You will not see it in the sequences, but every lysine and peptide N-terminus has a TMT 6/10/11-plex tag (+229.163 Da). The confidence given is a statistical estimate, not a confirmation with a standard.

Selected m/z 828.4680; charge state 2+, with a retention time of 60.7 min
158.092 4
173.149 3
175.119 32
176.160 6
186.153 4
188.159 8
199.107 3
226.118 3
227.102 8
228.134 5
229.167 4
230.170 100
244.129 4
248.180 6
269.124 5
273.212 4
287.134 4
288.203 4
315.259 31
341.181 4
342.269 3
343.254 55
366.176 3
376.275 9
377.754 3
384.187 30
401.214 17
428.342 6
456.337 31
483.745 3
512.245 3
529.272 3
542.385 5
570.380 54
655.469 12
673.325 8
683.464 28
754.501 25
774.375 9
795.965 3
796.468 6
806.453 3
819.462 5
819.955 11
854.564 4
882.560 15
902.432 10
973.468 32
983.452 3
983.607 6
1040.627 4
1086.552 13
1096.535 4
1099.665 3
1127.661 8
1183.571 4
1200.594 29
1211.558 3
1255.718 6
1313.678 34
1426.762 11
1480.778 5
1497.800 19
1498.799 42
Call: LLNIAQTGSQPER
Certainty: 0.99
Next best: none close
Modified residues: only the fixed ones
Molecular formula: C68[13C]4H123N20[15N]O23
Precursor mass error: +0.6 ppm
Bond coverage: 11 of 12
Protein: LD21810p (Dmel\CG10383, Q9VJ64)
Organism: Drosophila melanogaster
Peak assignments: y1-NH3 = 158.092 | y1 = 175.119 | internal PE-CO = 199.107 | internal QP = 226.118 | internal PE = 227.102 | internal LN = 228.134 | cleaved tag = 230.170 | y2-NH3 = 287.134 | a1 = 315.259 | b1 = 343.254 | y3-NH3 = 384.187 | y3 = 401.214 | a2 = 428.342 | b2 = 456.337 | y4-NH3 = 512.245 | y4 = 529.272 | a3 = 542.385 | b3 = 570.380 | a4 = 655.469 | y6 = 673.325 | b4 = 683.464 | b5 = 754.501 | y7 = 774.375 | prec-H2O 2+ = 819.462 | prec-NH3 2+ = 819.955 | a6 = 854.564 | b6 = 882.560 | y8 = 902.432 | y9 = 973.468 | b7 = 983.607 | b8 = 1040.627 | y10 = 1086.552 | a9 = 1099.665 | b9 = 1127.661 | y11-NH3 = 1183.571 | y11 = 1200.594 | b10 = 1255.718 | y12 = 1313.678

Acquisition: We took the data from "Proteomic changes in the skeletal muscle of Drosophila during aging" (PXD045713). Sample from Drosophila melanogaster. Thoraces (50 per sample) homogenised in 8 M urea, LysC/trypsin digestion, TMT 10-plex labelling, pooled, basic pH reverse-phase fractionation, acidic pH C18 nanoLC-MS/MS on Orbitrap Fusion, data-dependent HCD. Experimental condition: run type: fraction series; strain: w1118; material: thorax (skeletal muscle), male; mixed conditions: age 1 week and 8 weeks; fraction: 6. The protease used was trypsin. Acquired on Orbitrap Fusion with HCD.